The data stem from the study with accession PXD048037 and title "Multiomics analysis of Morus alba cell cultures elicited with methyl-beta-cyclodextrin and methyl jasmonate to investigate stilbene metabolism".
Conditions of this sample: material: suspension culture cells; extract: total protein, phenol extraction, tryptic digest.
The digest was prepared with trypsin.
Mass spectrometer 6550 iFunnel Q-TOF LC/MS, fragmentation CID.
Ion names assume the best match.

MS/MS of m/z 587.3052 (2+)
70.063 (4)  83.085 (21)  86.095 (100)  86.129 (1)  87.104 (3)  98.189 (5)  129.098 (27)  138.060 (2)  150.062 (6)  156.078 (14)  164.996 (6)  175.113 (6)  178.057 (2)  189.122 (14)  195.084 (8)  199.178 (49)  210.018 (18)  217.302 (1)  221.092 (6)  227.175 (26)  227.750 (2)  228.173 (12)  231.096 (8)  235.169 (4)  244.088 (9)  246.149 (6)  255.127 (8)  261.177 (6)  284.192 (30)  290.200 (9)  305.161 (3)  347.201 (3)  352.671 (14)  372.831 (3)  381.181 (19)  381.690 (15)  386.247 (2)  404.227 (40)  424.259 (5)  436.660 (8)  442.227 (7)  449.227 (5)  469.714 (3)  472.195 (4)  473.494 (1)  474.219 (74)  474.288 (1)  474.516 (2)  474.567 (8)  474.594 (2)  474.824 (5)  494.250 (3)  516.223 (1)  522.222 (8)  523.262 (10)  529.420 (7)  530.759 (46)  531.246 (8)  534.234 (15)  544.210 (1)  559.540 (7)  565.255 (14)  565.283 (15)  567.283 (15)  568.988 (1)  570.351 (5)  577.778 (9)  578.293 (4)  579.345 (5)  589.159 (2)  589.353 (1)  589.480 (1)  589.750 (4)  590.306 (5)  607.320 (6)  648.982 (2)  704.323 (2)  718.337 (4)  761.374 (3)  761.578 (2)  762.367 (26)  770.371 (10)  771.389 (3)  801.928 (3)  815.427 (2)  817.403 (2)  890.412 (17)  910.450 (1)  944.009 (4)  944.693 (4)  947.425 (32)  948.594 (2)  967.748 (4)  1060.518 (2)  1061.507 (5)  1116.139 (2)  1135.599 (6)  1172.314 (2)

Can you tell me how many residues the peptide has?
It contains 11 residues.

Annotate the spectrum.
86.095 (immonium L/I), 195.084 (internal GH), 199.178 (a2), 221.092 (internal YG), 227.175 (b2), 284.192 (b3), 347.201 (y3), 352.671 (y6^2+), 381.181 (y7^2+), 404.227 (y4), 474.219 (y9^2+), 530.759 (y10^2+), 567.283 (y5), 578.293 (prec-H2O^2+), 607.320 (b6), 761.374 (y7), 770.371 (b7), 890.412 (y8), 910.450 (b9-H2O), 947.425 (y9), 1060.518 (y10)

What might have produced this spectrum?
ILGEGHYGTAR, firm, 99%

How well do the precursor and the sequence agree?
The calculated m/z is 587.3042, so the error is +1.7 ppm.

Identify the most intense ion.
Peak at m/z 86.095, assigned immonium L/I: the immonium ion of leucine or isoleucine.

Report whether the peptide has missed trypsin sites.
The peptide contains none.